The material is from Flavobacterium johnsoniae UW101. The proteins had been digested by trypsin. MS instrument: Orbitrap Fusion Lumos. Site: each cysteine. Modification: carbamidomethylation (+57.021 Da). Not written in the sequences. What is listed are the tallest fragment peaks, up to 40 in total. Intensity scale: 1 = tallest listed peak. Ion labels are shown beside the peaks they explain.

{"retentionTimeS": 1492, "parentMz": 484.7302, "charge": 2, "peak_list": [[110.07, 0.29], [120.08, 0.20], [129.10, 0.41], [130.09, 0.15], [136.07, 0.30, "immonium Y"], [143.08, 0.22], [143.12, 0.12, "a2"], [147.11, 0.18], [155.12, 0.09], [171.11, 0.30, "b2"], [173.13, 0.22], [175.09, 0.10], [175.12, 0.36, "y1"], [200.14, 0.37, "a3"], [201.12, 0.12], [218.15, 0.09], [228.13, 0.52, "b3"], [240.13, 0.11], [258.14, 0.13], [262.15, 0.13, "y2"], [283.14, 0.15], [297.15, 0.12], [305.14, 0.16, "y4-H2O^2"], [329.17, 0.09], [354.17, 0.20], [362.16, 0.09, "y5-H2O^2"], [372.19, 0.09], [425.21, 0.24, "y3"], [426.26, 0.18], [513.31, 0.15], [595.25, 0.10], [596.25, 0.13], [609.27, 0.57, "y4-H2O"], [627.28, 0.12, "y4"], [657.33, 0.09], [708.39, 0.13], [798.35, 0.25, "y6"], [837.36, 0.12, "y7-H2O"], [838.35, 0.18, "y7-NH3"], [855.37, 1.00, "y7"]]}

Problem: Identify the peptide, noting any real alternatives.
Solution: LGGNW(ox)YSR
Probability correct: 0.90

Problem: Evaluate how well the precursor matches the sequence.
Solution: That is an error of -5.5 ppm, since the calculated m/z is 484.7329.

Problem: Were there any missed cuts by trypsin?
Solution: No.

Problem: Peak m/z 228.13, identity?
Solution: For m/z 228.13, the assignment is b3: the first 3 residues (LGG), charge 1+.